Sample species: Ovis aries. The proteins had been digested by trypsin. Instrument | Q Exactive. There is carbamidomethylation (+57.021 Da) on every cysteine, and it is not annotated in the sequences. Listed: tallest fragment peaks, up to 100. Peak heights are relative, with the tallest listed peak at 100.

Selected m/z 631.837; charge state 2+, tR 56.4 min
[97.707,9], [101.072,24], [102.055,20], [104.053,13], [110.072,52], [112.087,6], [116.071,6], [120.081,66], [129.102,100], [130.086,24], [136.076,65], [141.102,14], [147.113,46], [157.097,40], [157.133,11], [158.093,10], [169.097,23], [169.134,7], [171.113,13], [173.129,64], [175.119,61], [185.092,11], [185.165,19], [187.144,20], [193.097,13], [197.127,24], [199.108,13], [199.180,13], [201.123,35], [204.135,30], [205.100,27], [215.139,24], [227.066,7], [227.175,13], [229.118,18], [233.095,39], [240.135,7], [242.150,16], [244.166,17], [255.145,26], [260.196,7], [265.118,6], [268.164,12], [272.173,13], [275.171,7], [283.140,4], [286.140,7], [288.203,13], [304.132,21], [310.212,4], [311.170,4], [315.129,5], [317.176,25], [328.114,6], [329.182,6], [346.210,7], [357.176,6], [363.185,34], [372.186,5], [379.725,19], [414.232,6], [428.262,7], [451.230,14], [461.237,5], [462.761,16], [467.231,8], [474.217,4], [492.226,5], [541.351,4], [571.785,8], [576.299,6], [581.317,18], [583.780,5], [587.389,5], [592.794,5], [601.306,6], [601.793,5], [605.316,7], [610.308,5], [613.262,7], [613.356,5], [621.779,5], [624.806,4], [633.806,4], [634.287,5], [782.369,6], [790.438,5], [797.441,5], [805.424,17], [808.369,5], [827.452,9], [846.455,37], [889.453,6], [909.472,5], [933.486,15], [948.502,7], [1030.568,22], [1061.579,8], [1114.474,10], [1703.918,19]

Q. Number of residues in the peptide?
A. 11 residues long.

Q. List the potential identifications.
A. TMAILQIESEK [99%]

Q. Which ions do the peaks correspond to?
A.
| m/z | ion |
|---|---|
| 101.072 | imm(Q) |
| 102.055 | imm(E) |
| 104.053 | imm(M) |
| 129.102 | y1-18 |
| 130.086 | y1-17 |
| 147.113 | y1 |
| 205.100 | a2 |
| 233.095 | b2 |
| 304.132 | b3 |
| 363.185 | y3 |
| 474.217 | y4-18 |
| 492.226 | y4 |
| 581.317 | y10^2 |
| 605.316 | y5 |
| 846.455 | y7 |
| 1030.568 | y9 |

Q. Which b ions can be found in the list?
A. b2 and b3.

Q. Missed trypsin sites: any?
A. Zero.

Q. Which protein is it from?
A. NADH dehydrogenase [ubiquinone] 1 beta subcomplex subunit 5, mitochondrial (JEQ12_001574, A0A8N7XJ68), residues 136 to 146; the same sequence is also encoded elsewhere (other genes: 1).